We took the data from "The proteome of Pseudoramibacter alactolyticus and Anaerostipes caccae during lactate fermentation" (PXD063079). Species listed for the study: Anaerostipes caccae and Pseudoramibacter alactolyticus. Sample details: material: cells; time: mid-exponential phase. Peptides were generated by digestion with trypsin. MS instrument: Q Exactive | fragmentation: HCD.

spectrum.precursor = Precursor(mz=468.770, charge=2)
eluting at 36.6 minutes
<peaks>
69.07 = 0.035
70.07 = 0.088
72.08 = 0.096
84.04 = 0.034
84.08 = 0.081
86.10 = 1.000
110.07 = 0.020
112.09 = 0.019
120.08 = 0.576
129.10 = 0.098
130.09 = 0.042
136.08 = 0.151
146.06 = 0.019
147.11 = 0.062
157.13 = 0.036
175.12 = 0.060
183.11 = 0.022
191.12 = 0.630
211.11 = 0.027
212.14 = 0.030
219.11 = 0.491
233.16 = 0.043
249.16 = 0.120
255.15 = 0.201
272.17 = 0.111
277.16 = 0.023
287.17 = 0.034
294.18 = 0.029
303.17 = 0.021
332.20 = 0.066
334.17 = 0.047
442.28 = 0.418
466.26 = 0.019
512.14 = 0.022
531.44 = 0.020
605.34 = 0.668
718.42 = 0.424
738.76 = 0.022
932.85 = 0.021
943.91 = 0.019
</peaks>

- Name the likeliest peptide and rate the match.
  AFLYGIPR, 99%

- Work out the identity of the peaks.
  m/z 86.10: immonium L/I
m/z 605.34: y5+
m/z 191.12: a2+
m/z 120.08: immonium F
m/z 219.11: b2+
m/z 718.42: y6+
m/z 442.28: y4+
m/z 255.15: y2-NH3+
m/z 136.08: immonium Y
m/z 249.16: int(LY-CO)
m/z 272.17: y2+
m/z 70.07: immonium P
m/z 332.20: b3+
m/z 175.12: y1+
m/z 334.17: int(LYG)
m/z 277.16: int(LY)
m/z 303.17: y5++
m/z 112.09: immonium R-NH3